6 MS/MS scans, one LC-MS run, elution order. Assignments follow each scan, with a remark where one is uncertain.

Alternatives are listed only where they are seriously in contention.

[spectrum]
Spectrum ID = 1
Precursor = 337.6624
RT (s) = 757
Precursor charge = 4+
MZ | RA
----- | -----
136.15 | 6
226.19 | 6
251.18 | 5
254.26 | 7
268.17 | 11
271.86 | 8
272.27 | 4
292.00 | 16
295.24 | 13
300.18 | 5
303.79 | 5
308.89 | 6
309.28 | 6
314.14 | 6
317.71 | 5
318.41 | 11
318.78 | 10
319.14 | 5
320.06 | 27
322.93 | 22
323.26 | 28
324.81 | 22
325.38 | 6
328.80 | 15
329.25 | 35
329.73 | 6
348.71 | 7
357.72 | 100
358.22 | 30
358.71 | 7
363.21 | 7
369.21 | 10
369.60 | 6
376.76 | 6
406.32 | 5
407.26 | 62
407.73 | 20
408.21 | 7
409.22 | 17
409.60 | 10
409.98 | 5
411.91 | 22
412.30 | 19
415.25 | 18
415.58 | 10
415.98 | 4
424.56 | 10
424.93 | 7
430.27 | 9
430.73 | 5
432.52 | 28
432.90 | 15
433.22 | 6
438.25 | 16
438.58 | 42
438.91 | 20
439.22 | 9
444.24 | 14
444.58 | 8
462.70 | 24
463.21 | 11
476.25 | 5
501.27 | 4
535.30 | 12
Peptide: unknown

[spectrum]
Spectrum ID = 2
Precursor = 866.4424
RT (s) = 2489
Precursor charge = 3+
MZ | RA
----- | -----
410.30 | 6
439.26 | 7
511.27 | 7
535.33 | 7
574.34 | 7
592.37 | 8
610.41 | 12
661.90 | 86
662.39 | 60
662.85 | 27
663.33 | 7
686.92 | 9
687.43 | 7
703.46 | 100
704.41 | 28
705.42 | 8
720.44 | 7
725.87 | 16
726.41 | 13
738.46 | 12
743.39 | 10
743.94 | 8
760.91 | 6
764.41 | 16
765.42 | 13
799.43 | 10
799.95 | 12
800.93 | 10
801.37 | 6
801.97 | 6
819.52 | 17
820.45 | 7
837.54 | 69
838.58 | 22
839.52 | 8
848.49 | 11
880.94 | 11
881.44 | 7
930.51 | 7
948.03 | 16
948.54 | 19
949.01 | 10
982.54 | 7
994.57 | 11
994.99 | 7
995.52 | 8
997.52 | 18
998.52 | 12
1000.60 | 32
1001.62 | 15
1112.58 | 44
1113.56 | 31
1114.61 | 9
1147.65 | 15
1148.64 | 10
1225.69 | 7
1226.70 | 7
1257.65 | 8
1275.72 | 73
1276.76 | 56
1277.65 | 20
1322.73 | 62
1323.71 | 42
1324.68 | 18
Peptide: AAGPLTVGAVYFQPIDMYPASMGLK
Est. probability: 0.99
PTMs: none; Intensity explained: 74%; Bonds covered: 13 of 24
Peak assignments: 535.33 y(5); 703.46 y(7); 997.52 y(9); 1112.58 y(10); 1225.69 y(11); 1322.73 y(12); 661.90 y(12)(2+); 725.87 y(13)(2+); 799.43 y(14)(2+); 880.94 y(15)(2+); 930.51 y(16)(2+); 994.57 y(18)(2+); 410.30 b(5); 511.27 b(6); 610.41 b(7); 738.46 b(9); 837.54 b(10); 1000.60 b(11); 1147.65 b(12); 574.34 b(12)(2+); 1275.72 b(13); 686.92 b(14)(2+); 743.39 b(15)(2+); 948.03 b(18)(2+); 848.49 y(8)-H2O; 592.37 b(7)-H2O; 720.44 b(9)-H2O; 819.52 b(10)-H2O; 982.54 b(11)-H2O; 704.41 y(7)+i; 820.45 b(10)-H2O+i; 838.58 b(10)+i; 998.52 y(9)+i; 1001.62 b(11)+i; 1113.56 y(10)+i; 1148.64 b(12)+i; 1226.70 y(11)+i; 1276.76 b(13)+i; 1323.71 y(12)+i

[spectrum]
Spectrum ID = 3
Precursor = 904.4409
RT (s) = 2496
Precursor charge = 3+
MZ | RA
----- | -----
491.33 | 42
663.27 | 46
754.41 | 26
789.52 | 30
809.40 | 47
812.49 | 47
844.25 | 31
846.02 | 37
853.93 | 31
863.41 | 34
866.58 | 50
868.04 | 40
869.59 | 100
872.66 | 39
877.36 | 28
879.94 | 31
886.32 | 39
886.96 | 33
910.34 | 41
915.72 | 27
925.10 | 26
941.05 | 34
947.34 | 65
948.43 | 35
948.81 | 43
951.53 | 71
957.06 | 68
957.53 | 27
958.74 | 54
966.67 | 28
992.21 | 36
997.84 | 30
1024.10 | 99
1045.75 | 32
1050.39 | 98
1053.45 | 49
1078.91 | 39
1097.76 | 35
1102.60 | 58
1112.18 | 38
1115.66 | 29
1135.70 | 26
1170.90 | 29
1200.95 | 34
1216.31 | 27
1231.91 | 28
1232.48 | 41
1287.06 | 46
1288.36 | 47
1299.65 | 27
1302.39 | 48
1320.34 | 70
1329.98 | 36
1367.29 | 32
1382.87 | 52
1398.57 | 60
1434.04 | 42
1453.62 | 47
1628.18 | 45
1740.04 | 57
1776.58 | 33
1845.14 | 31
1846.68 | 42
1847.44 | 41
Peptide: unidentified

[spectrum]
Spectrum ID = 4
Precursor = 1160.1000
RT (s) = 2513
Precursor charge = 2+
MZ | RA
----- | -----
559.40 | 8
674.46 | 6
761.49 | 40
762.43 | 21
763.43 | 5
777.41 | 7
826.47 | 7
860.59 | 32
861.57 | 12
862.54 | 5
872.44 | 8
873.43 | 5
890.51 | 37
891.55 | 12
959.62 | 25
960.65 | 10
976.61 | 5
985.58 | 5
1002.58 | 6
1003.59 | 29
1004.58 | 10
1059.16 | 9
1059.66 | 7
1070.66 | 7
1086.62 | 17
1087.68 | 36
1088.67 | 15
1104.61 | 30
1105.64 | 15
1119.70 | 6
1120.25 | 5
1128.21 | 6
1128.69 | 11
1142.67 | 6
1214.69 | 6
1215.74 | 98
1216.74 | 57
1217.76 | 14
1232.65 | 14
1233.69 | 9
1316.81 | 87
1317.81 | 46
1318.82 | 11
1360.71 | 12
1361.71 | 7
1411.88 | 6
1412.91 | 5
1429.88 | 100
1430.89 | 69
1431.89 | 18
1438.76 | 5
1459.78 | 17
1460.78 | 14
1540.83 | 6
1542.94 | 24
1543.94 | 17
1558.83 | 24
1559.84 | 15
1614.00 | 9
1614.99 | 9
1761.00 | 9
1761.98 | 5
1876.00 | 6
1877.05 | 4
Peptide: AMLQDM[Oxidation]AILTGAQVVSDELGLK
Est. probability: 0.98
PTMs: oxidation on M6; Intensity explained: 90%; Bonds covered: 14 of 21
Peak assignments: 674.46 y(6); 761.49 y(7); 860.59 y(8); 959.62 y(9); 1087.68 y(10); 1215.74 y(12); 1316.81 y(13); 1429.88 y(14); 1542.94 y(15); 1614.00 y(16); 1761.00 y(17); 1876.00 y(18); 1002.58 y(19)(2+); 1059.16 y(20)(2+); 777.41 b(7); 890.51 b(8); 1003.59 b(9); 1104.61 b(10); 1232.65 b(12); 1360.71 b(13); 1459.78 b(14); 1558.83 b(15); 1070.66 y(10)-NH3; 1411.88 y(14)-H2O; 872.44 b(8)-H2O; 985.58 b(9)-H2O; 1086.62 b(10)-H2O; 1214.69 b(12)-H2O; 1540.83 b(15)-H2O; 559.40 y(5) or b(5); 762.43 y(7)+i; 861.57 y(8)+i; 891.55 b(8)+i; 960.65 y(9)+i; 1004.58 b(9)+i; 1088.67 y(10)+i; 1105.64 b(10)+i; 1216.74 y(12)+i; 1233.69 b(12)+i; 1317.81 y(13)+i; 1361.71 b(13)+i; 1430.89 y(14)+i; 1460.78 b(14)+i; 1543.94 y(15)+i; 1559.84 b(15)+i; 1614.99 y(16)+i; 1761.98 y(17)+i; 1877.05 y(18)+i

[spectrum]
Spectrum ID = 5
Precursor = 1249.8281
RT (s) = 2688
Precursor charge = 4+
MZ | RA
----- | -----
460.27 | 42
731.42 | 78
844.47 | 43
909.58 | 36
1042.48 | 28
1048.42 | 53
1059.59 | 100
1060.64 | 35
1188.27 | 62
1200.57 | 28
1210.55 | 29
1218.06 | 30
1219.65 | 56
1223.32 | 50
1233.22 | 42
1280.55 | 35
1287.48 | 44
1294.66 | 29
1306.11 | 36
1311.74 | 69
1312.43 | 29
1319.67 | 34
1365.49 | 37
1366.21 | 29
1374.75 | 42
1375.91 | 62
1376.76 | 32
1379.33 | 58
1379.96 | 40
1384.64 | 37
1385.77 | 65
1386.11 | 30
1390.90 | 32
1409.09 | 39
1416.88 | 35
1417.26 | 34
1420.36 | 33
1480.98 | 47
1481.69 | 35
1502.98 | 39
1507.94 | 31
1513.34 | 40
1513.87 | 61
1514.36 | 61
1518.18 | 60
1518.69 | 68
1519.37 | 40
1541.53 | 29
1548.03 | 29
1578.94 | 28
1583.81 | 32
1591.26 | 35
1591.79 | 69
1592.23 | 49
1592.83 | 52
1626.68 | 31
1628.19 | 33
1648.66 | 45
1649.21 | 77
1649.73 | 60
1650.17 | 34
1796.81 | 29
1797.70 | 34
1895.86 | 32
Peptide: unidentified

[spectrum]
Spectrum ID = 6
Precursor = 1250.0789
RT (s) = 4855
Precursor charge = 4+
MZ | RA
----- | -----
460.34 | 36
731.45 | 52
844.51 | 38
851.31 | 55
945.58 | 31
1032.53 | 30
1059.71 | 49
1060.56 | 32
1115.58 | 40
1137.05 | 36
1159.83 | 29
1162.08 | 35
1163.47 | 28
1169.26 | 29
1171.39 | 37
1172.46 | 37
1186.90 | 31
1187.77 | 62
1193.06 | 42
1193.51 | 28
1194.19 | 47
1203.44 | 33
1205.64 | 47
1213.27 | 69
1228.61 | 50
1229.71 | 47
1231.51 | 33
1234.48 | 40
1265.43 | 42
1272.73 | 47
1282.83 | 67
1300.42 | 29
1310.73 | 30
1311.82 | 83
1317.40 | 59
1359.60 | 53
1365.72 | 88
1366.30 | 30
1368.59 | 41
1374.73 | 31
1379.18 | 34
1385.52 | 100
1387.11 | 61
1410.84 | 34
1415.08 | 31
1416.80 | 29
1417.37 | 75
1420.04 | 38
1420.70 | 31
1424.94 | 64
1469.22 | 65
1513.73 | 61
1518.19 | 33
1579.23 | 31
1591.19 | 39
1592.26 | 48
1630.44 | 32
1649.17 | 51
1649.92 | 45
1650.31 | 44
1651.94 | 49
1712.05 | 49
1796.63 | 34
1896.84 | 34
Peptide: none found

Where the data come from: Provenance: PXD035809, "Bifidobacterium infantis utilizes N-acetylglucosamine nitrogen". Species listed for the study: Bifidobacterium longum subsp. infantis and Bifidobacterium longum subsp. infantis ATCC 15697 = JCM 1222 = DSM 20088. The study tests whether Bifidobacterium longum subsp. infantis can use the nitrogen in N-acetylglucosamine (NAG), an amino sugar residue of human milk oligosaccharides, as a nitrogen source. The type strain was grown in modified MRS with complex nitrogen, L-cysteine only, or L-cysteine plus NAG, in triplicate. Some cultures carried 15N-labeled NAG or 15N-labeled L-cysteine so that incorporation into the proteome could be tracked and compared. Sample details: strain: ATCC 15697 (UMA 272); material: cells; medium: modified MRS with L-cysteine 0.03% only; time: mid-exponential phase. The peptides come from proteins digested with trypsin. The measurements were made on Orbitrap Fusion. Expect fragment mass errors of up to 0.5 m/z.